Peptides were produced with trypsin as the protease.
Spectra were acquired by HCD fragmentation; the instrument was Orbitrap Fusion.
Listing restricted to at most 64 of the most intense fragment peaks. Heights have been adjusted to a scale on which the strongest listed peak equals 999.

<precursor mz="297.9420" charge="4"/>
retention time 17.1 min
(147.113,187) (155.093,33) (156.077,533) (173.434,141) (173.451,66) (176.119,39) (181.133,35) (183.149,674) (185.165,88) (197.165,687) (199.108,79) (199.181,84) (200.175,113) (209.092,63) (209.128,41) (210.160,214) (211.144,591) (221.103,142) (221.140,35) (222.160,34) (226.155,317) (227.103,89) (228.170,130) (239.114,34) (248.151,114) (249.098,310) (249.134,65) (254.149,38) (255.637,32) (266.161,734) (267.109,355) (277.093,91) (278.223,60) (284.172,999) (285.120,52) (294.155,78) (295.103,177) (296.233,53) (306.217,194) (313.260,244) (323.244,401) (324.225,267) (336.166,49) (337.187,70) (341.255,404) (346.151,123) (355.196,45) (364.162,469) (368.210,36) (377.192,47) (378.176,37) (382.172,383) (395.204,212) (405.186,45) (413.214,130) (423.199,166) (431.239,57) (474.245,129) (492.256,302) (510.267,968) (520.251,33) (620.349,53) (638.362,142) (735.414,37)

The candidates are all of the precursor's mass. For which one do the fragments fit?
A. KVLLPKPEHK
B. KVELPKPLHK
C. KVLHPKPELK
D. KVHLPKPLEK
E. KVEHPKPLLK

Candidate A. Matched b and y fragment ions: 10 for A, 3 for B, 3 for C, 2 for D and 2 for E.

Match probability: 99%
Interpreted peaks:
- y2, 284.17
- y4, 510.27
- y2-H2O, 266.16
- b2-NH3, 211.14
- int(PEH), 364.16
- b3, 341.26
- b3-H2O, 323.24
- int(EH), 267.11
- int(PK), 226.16
- int(EH-H2O), 249.10
- y4-H2O, 492.26
- b3-NH3, 324.23
- a3, 313.26
- b2-H2O, 210.16
- y3-H2O, 395.20
- y1, 147.11
- y5, 638.36
- b2, 228.17
- y3, 413.21
- int(PEH-H2O), 346.15
- a2, 200.18
- int(PE), 227.10
- int(PE-CO), 199.11
- int(KPE-H2O), 337.19
- int(PE-H2O), 209.09
- y5-H2O, 620.35
- int(KPE), 355.20
- y6, 735.41
- y6(2+), 368.21
- int(EH-CO), 239.11
- y4(2+), 255.64